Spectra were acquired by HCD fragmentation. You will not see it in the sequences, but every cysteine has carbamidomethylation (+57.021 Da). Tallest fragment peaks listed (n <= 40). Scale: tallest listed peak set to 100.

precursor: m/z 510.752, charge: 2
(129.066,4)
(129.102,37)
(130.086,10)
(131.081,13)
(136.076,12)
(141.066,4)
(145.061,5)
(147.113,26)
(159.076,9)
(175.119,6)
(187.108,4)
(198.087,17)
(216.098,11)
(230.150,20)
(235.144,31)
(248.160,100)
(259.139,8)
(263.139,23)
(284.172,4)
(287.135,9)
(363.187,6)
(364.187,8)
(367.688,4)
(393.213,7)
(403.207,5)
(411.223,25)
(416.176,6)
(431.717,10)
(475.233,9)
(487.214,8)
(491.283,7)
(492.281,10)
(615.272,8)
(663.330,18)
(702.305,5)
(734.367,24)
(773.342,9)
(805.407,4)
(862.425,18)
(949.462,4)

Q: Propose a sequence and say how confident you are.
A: ASGAAGDKDTK
Reliability: 99%
Runners-up: n/a

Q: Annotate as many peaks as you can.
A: 129.066 internal GA, 129.102 y1-H2O, 130.086 y1-NH3, 131.081 a2, 141.066 b2-H2O, 145.061 internal SG, 147.113 y1, 159.076 b2, 198.087 b3-H2O, 216.098 b3, 230.150 y2-H2O, 248.160 y2, 259.139 a4, 287.135 b4, 363.187 y3, 367.688 y7 2+, 403.207 y8 2+, 416.176 internal GDKD, 431.717 y9 2+, 475.233 y10 2+, 491.283 y4, 663.330 y6, 734.367 y7, 773.342 b9, 805.407 y8, 862.425 y9, 949.462 y10

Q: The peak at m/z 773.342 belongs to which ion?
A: Assignment for m/z 773.342: b9, i.e. the first 9 residues (ASGAAGDKD), charge 1+.

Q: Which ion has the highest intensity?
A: m/z 248.160, ion y2, the last 2 residues (TK), charge 1+.